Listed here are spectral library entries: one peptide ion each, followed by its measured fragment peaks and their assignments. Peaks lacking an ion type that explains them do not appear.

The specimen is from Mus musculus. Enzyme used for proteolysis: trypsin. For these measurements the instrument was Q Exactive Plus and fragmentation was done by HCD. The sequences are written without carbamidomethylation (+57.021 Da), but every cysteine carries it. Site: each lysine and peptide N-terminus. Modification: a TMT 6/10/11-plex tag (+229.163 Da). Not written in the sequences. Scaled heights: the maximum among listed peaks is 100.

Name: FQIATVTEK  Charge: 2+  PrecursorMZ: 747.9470
120.081	4	Imm-F
214.154	1	int. QI-28
230.169	100	cleaved tag
242.149	1	int. QI
349.242	14	a1
376.274	37	y1
377.237	32	b1
477.296	6	a2
505.293	44	b2
590.385	10	a3
606.364	21	y3
618.379	23	b3
689.416	19	b4
705.432	11	y4
738.943	5	prec-18^2+
739.442	8	prec-18^2+ isotope
762.466	3	a5
772.454	4	b5-18
790.464	13	b5
806.479	16	y5
861.535	1	a6
871.518	5	b6-18
877.515	22	y6
889.529	7	b6
972.572	1	b7-18
1118.657	9	y8
Assignment confidence: 99%

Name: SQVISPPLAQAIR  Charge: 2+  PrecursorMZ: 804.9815
157.133	6	int. LA-28
158.092	8	y1-17
175.118	69	y1
185.128	7	int. LA
200.102	10	int. AQ
230.169	82	cleaved tag
271.139	7	int. AQA
271.174	10	y2-17
289.206	22	a1
308.195	13	int. PPL
317.201	61	b1
342.212	8	y3-17
359.239	7	y3
379.232	17	int. PPLA
417.264	24	a2
427.248	12	b2-18
445.259	100	b2
487.297	6	y4
507.290	18	int. PPLAQ
516.332	46	a3
526.320	7	b3-18
544.327	93	b3
558.334	9	y5
578.327	10	int. PPLAQA
629.416	8	a4
657.410	67	b4
716.448	6	a5
726.433	23	b5-18
744.442	75	b5
768.469	12	y7
795.975	14	prec-18^2+
848.493	21	y8-17
865.521	66	y8
952.552	58	y9
1051.629	7	b8
1065.637	50	y10
1122.664	8	b9
1164.705	21	y11
1275.735	6	y12-17
1292.761	14	y12
Assignment confidence: 99%

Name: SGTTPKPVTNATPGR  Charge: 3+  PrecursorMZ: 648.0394
158.092	13	y1-17
175.118	37	y1
230.169	100	cleaved tag
289.206	7	a1
312.165	39	y3-17
317.201	10	b1
329.192	31	y3
374.222	8	b2
430.240	6	y4
475.270	19	b3
515.816	61	b6^2+
548.321	6	a4
576.318	18	b4
613.878	19	b8^2+
615.319	6	y6
642.035	16	prec-18^3+
664.401	4	b9^2+
683.901	24	y11^2+
716.366	18	y7
721.420	12	b10^2+
721.922	16	b10^2+ isotope
756.940	18	b11^2+
798.958	4	b12-17^2+
807.464	14	b12^2+
807.964	18	b12^2+ isotope
813.455	7	y14^2+
912.486	42	y9
Assignment confidence: 99%

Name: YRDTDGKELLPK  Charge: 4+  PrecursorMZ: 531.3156
102.055	5	Imm-E
136.075	15	Imm-Y
230.169	60	cleaved tag
237.167	19	y2^2+
275.170	5	b2^2+
332.683	21	b3^2+
376.274	37	y1
440.720	45	b5^2+
473.327	100	y2
475.256	31	b8^3+
512.951	17	b9^3+
544.328	4	int. GKE
550.645	16	b10^3+
586.411	8	y3
621.911	24	y7^2+
639.347	5	b7-17^2+
703.868	14	b8-17^2+
712.379	16	b8^2+
747.401	6	b4-18
760.407	7	b9-17^2+
768.923	7	b9^2+
825.462	4	b10^2+
825.965	5	b10^2+ isotope
880.432	6	b5
Assignment confidence: 99%

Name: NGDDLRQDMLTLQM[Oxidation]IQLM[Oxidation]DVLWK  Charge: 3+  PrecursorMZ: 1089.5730
101.071	13	Imm-Q
159.091	32	Imm-W
230.169	91	cleaved tag
242.149	21	int. LQ
244.092	9	int. QD
344.212	15	b1
376.274	100	y1
389.184	9	int. LQM[Oxidation]
513.276	12	int. DLRQ
516.260	36	b3
562.353	95	y2
563.769	7	b8-17^2+
572.281	50	b8^2+
631.286	86	b4
637.800	8	b9^2+
675.437	57	y3
694.343	13	b10^2+
735.862	10	b11-18^2+
736.360	10	b11-18^2+ isotope
744.369	8	b5
744.866	18	b11^2+
774.504	39	y4
801.408	19	b12^2+
865.437	51	b13^2+
889.531	26	y5
938.954	18	b14^2+
972.572	32	y6-64
995.493	7	b15^2+
1036.567	7	y6
1059.524	10	b16^2+
1062.563	9	y15^2+
1068.234	16	prec-64^3+
1068.568	49	prec-64^3+ isotope
1085.653	18	y7-64
1126.520	7	b8-17
1143.555	11	b8
1213.709	11	y8-64
Assignment confidence: 90%